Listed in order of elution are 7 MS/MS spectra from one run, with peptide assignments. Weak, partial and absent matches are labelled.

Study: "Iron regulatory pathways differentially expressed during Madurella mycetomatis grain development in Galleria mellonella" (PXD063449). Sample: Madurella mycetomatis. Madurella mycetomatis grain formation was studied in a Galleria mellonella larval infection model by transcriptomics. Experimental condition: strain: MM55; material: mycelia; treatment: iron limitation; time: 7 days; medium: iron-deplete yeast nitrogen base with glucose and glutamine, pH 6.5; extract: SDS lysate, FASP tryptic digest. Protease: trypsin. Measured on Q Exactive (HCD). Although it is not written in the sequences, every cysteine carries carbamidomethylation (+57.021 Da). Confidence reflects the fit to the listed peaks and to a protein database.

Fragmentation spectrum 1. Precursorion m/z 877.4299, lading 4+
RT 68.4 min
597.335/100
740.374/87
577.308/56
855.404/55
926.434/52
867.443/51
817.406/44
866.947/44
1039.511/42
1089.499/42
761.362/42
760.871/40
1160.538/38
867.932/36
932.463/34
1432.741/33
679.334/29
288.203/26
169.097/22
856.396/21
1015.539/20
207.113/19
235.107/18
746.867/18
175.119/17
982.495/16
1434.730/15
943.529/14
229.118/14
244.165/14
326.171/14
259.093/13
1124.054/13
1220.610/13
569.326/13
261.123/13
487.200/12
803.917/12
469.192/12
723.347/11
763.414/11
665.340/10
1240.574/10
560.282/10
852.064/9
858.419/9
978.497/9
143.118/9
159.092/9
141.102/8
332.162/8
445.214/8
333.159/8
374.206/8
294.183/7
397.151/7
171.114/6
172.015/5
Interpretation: GIVDQLHSQNQHYIVMVDPAVAYADYPAYAR picked at isotope +2 (prob. 99%)
Mods: none
Elemental formula: C158H234N42O47S
From protein: Probable alpha/beta-glucosidase agdC (MMYC01_206961, A0A175VXC6)
Explained peaks:
597.335/100 [unknown]
740.374/87 [y6]
577.308/56 [y5]
855.404/55 [y7]
926.434/52 [y8]
867.443/51 [b15^2 isotope]
817.406/44 [b14^2]
866.947/44 [b15^2]
1039.511/42 [b18^2]
1089.499/42 [y9]
761.362/42 [unknown]
760.871/40 [b13^2]
1160.538/38 [y10]
867.932/36 [unknown]
932.463/34 [b16^2]
1432.741/33 [unknown]
679.334/29 [b12^2]
288.203/26 [unknown]
169.097/22 [internal-PA]
856.396/21 [unknown]
1015.539/20 [unknown]
207.113/19 [internal-AY-CO]
235.107/18 [internal-AY]
746.867/18 [unknown]
175.119/17 [y1]
982.495/16 [unknown]
1434.730/15 [unknown]
943.529/14 [unknown]
229.118/14 [unknown]
244.165/14 [unknown]
326.171/14 [unknown]
259.093/13 [unknown]
1124.054/13 [unknown]
1220.610/13 [b11]
569.326/13 [unknown]
261.123/13 [internal-YP]
487.200/12 [unknown]
803.917/12 [unknown]
469.192/12 [unknown]
723.347/11 [y6-NH3]
763.414/11 [b7]
665.340/10 [unknown]
1240.574/10 [unknown]
560.282/10 [y5-NH3]
852.064/9 [unknown]
858.419/9 [b15-NH3^2]
978.497/9 [b9]
143.118/9 [a2]
159.092/9 [unknown]
141.102/8 [internal-PA-CO]
332.162/8 [internal-YPA]
445.214/8 [internal-VMVD]
333.159/8 [unknown]
374.206/8 [unknown]
294.183/7 [unknown]
397.151/7 [unknown]
171.114/6 [b2]
172.015/5 [unknown]

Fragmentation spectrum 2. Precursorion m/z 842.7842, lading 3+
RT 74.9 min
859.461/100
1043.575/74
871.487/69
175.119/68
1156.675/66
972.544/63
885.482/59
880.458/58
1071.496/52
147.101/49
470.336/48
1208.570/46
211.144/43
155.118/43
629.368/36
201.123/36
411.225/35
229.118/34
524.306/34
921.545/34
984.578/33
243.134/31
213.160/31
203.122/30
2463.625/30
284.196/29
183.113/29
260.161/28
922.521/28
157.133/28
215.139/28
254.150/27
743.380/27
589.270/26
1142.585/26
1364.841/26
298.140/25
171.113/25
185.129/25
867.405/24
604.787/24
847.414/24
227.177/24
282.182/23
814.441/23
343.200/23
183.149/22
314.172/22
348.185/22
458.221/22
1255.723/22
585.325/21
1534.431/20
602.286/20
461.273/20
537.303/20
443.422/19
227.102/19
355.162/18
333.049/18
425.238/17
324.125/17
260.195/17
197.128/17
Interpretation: AVLEATPETPTCVIAITENQIVR picked at isotope +1 (prob. 90%)
Mods: only the fixed ones
Elemental formula: C109H185N29O37S
From protein: ATP-dependent 6-phosphofructokinase (MMYC01_206526, A0A175VSN8)
Explained peaks:
859.461/100 [y7]
1043.575/74 [y9]
871.487/69 [unknown]
175.119/68 [y1]
1156.675/66 [y10]
972.544/63 [y8]
885.482/59 [unknown]
880.458/58 [unknown]
1071.496/52 [unknown]
147.101/49 [unknown]
470.336/48 [unknown]
1208.570/46 [unknown]
211.144/43 [unknown]
155.118/43 [unknown]
629.368/36 [y5]
201.123/36 [unknown]
411.225/35 [unknown]
229.118/34 [unknown]
524.306/34 [unknown]
921.545/34 [unknown]
984.578/33 [unknown]
243.134/31 [unknown]
213.160/31 [unknown]
203.122/30 [unknown]
2463.625/30 [unknown]
284.196/29 [b3]
183.113/29 [unknown]
260.161/28 [unknown]
922.521/28 [unknown]
157.133/28 [unknown]
215.139/28 [unknown]
254.150/27 [unknown]
743.380/27 [unknown]
589.270/26 [unknown]
1142.585/26 [unknown]
1364.841/26 [unknown]
298.140/25 [unknown]
171.113/25 [b2]
185.129/25 [unknown]
867.405/24 [unknown]
604.787/24 [unknown]
847.414/24 [unknown]
227.177/24 [unknown]
282.182/23 [unknown]
814.441/23 [unknown]
343.200/23 [unknown]
183.149/22 [unknown]
314.172/22 [internal-LEA]
348.185/22 [unknown]
458.221/22 [internal-ITEN]
1255.723/22 [y11]
585.325/21 [b6]
1534.431/20 [unknown]
602.286/20 [unknown]
461.273/20 [unknown]
537.303/20 [unknown]
443.422/19 [unknown]
227.102/19 [unknown]
355.162/18 [unknown]
333.049/18 [unknown]
425.238/17 [unknown]
324.125/17 [unknown]
260.195/17 [unknown]
197.128/17 [unknown]

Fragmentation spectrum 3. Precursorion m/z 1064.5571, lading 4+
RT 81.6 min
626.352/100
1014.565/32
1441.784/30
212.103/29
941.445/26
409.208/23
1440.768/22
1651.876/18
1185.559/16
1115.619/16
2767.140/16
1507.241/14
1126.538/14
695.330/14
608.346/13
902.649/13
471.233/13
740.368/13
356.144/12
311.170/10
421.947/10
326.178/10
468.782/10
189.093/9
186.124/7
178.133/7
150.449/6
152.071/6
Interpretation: HIDFVQNSPFFGLNVADADKVQVNPEEILYVKPPVDAK picked at isotope +2 (prob. 60%) / anything else (prob. 40%)
Explained peaks:
626.352/100 [y6]
1014.565/32 [unknown]
1441.784/30 [unknown]
212.103/29 [unknown]
941.445/26 [b8]
409.208/23 [internal-PPVD]
1440.768/22 [unknown]
1651.876/18 [unknown]
1185.559/16 [b10]
1115.619/16 [unknown]
2767.140/16 [unknown]
1507.241/14 [unknown]
1126.538/14 [unknown]
695.330/14 [b12^2]
608.346/13 [y6-H2O]
902.649/13 [unknown]
471.233/13 [b8^2]
740.368/13 [b6]
356.144/12 [internal-PEE]
311.170/10 [internal-VNP]
421.947/10 [unknown]
326.178/10 [unknown]
468.782/10 [unknown]
189.093/9 [unknown]
186.124/7 [unknown]
178.133/7 [unknown]
150.449/6 [unknown]
152.071/6 [unknown]

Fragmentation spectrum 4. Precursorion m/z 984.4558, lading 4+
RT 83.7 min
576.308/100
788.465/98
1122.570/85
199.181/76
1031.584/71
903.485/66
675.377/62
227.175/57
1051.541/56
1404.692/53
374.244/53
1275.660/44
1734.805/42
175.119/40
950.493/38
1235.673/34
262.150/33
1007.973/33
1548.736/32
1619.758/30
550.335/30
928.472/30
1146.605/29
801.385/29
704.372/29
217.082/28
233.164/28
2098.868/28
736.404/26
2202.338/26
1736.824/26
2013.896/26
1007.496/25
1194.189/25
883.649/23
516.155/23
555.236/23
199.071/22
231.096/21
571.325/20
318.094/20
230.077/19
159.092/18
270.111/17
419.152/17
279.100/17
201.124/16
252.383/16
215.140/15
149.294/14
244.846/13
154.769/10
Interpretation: IIFLGDGTEVLTDSDDTEMFDNTEEDKDLVSQVSR picked at isotope +1 (prob. 90%)
Mods: none
Elemental formula: C166H261N41O67S
From protein: Protein phosphatase 2C homolog 2 (MMYC01_210129, A0A175VP19)
Explained peaks:
576.308/100 [y5]
788.465/98 [y7]
1122.570/85 [unknown]
199.181/76 [a2]
1031.584/71 [y9]
903.485/66 [y8]
675.377/62 [y6]
227.175/57 [b2]
1051.541/56 [unknown]
1404.692/53 [y12]
374.244/53 [b3]
1275.660/44 [y11]
1734.805/42 [y15]
175.119/40 [y1]
950.493/38 [unknown]
1235.673/34 [unknown]
262.150/33 [y2]
1007.973/33 [unknown]
1548.736/32 [unknown]
1619.758/30 [unknown]
550.335/30 [unknown]
928.472/30 [b9-H2O]
1146.605/29 [y10]
801.385/29 [y14-H2O^2]
704.372/29 [unknown]
217.082/28 [internal-TD]
233.164/28 [unknown]
2098.868/28 [unknown]
736.404/26 [unknown]
2202.338/26 [unknown]
1736.824/26 [unknown]
2013.896/26 [unknown]
1007.496/25 [unknown]
1194.189/25 [unknown]
883.649/23 [unknown]
516.155/23 [unknown]
555.236/23 [unknown]
199.071/22 [internal-TD-H2O]
231.096/21 [internal-TE]
571.325/20 [unknown]
318.094/20 [internal-DSD]
230.077/19 [internal-DN]
159.092/18 [unknown]
270.111/17 [unknown]
419.152/17 [unknown]
279.100/17 [unknown]
201.124/16 [unknown]
252.383/16 [unknown]
215.140/15 [internal-LT]
149.294/14 [unknown]
244.846/13 [unknown]
154.769/10 [unknown]

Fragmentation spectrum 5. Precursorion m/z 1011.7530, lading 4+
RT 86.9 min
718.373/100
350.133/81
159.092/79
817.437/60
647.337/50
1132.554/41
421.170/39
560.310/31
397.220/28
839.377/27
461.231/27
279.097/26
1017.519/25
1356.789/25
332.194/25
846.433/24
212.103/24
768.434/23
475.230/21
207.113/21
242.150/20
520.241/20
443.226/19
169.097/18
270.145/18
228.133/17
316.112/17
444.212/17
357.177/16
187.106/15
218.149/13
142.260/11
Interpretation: AYDAVAGVVGSKPIWVTETGWPATGPNWDEAVASVENAK picked at isotope +1 (prob. 90%)
Mods: none
Elemental formula: C183H272N46O58
From protein: Glucan endo-1,3-beta-glucosidase eglC (MMYC01_201079, A0A175WFQ3)
Explained peaks:
718.373/100 [y7]
350.133/81 [b3]
159.092/79 [imm W]
817.437/60 [y8]
647.337/50 [y6]
1132.554/41 [y11]
421.170/39 [b4]
560.310/31 [y5]
397.220/28 [internal-PIW]
839.377/27 [unknown]
461.231/27 [y4]
279.097/26 [internal-YD]
1017.519/25 [y10]
1356.789/25 [unknown]
332.194/25 [y3]
846.433/24 [b9]
212.103/24 [internal-PN]
768.434/23 [unknown]
475.230/21 [unknown]
207.113/21 [a2]
242.150/20 [internal-AVA]
520.241/20 [b5]
443.226/19 [y4-H2O]
169.097/18 [internal-PA]
270.145/18 [internal-PAT]
228.133/17 [internal-VAG]
316.112/17 [internal-DEA]
444.212/17 [y4-NH3]
357.177/16 [internal-DAVA]
187.106/15 [internal-SV]
218.149/13 [y2]
142.260/11 [unknown]

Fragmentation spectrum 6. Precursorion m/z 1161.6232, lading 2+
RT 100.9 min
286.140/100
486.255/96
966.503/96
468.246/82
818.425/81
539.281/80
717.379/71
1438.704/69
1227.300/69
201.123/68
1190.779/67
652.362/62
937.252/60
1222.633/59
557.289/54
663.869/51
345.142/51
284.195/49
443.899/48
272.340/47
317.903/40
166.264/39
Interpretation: SILGDLAVLTN[+0.9840]GTVFTNELDVK picked at isotope +2 (prob. 90%)
Mods: deamidation on N11
Elemental formula: C103H170N24O36
From protein: Heat shock protein 60 (MMYC01_201385, A0A175WCI9)
Explained peaks:
286.140/100 [internal-LGD]
486.255/96 [b5]
966.503/96 [y18-H2O^2]
468.246/82 [b5-H2O]
818.425/81 [y7]
539.281/80 [unknown]
717.379/71 [y6]
1438.704/69 [y13]
1227.300/69 [unknown]
201.123/68 [b2]
1190.779/67 [unknown]
652.362/62 [b7-H2O]
937.252/60 [unknown]
1222.633/59 [y11]
557.289/54 [unknown]
663.869/51 [unknown]
345.142/51 [internal-TNE]
284.195/49 [internal-ILG]
443.899/48 [unknown]
272.340/47 [unknown]
317.903/40 [unknown]
166.264/39 [unknown]

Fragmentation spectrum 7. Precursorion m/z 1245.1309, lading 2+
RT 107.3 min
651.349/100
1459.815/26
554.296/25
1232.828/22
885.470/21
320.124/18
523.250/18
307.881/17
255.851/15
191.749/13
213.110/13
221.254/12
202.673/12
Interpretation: FDGIMGLGFDTISVN[+0.9840]GIVPPFYK picked at isotope +1 (prob. 60%) / anything else (prob. 40%)
Explained peaks:
651.349/100 [y5]
1459.815/26 [unknown]
554.296/25 [y4]
1232.828/22 [unknown]
885.470/21 [unknown]
320.124/18 [b3]
523.250/18 [unknown]
307.881/17 [unknown]
255.851/15 [unknown]
191.749/13 [unknown]
213.110/13 [unknown]
221.254/12 [unknown]
202.673/12 [unknown]